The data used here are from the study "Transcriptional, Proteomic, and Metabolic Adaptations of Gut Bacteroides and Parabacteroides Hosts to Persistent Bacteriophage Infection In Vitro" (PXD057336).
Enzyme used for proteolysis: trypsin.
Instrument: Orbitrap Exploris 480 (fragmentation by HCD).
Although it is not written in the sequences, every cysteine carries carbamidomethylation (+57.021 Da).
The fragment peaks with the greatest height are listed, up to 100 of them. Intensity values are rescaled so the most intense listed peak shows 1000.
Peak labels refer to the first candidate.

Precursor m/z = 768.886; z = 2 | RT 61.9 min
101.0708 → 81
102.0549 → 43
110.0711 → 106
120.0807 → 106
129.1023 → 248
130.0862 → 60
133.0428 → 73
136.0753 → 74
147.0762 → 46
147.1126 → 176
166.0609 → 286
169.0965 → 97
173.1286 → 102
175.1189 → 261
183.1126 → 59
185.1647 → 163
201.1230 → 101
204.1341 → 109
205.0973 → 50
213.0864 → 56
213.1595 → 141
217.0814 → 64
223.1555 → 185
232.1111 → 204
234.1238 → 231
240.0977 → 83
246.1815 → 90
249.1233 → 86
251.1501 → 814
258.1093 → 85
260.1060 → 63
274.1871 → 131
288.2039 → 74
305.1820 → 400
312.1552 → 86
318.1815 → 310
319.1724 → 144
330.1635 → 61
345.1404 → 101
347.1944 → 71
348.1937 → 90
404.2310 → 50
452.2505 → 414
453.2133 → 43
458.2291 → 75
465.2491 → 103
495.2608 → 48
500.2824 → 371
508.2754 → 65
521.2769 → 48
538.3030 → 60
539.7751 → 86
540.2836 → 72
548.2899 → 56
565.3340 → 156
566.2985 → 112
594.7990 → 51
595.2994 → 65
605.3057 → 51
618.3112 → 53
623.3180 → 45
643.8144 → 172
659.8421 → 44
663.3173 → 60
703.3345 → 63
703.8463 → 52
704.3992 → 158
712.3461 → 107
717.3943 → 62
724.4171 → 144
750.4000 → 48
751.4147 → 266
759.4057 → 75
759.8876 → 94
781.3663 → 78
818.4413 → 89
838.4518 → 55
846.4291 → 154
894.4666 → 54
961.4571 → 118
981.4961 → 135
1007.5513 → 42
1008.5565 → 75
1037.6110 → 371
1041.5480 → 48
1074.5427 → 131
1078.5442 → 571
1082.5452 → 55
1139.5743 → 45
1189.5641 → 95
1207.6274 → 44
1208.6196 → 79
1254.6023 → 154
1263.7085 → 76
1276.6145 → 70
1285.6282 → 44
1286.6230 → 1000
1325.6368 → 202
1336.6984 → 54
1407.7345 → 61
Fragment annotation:
102.0549,immonium E
110.0711,immonium H
175.1189,y1
223.1555,a2
251.1501,b2
319.1724,y3
643.8144,y12++
703.3345,y13-H2O++
712.3461,y13++
759.8876,prec-H2O++
846.4291,y8
961.4571,y9
1074.5427,y10
1189.5641,y11
1286.6230,y12
ID: LHPDLN(deam)GELIDGSR [98%]
Modified residues: deamidation on N6; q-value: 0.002; Precursor neutral mass: 1535.757 Da; Order not fixed by the main ion series: G7-D11, G12-S13